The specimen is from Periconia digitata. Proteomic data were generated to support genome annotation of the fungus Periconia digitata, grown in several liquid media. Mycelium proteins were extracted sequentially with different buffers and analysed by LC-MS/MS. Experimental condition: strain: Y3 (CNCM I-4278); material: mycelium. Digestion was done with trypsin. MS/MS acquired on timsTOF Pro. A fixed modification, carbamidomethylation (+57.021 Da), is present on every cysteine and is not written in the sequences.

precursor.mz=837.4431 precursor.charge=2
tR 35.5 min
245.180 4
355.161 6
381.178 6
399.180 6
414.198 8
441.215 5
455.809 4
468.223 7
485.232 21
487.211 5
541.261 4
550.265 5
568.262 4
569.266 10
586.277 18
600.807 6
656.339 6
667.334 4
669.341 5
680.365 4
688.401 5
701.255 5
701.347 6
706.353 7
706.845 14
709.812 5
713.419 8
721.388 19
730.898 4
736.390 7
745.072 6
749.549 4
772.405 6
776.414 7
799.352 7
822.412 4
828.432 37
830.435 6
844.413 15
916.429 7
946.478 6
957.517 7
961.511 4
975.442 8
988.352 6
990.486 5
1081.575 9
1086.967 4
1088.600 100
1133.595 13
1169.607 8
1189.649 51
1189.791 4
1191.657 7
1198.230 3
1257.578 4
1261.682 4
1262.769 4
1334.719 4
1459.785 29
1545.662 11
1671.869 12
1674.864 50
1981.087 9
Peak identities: y2 at 245.18; b4 at 414.20; b5 at 485.23; b6-H2O at 568.26; b6 at 586.28; b15-H2O(2+) at 706.35; b15-NH3(2+) at 706.85; y15-H2O(2+) at 721.39; prec-H2O(2+) at 828.43; y11 at 1088.60; y12 at 1189.65; y15 at 1459.79
Rank 1: DVQAATPDGLGPHAVLL [low, 50%] or something unlisted [low, 50%]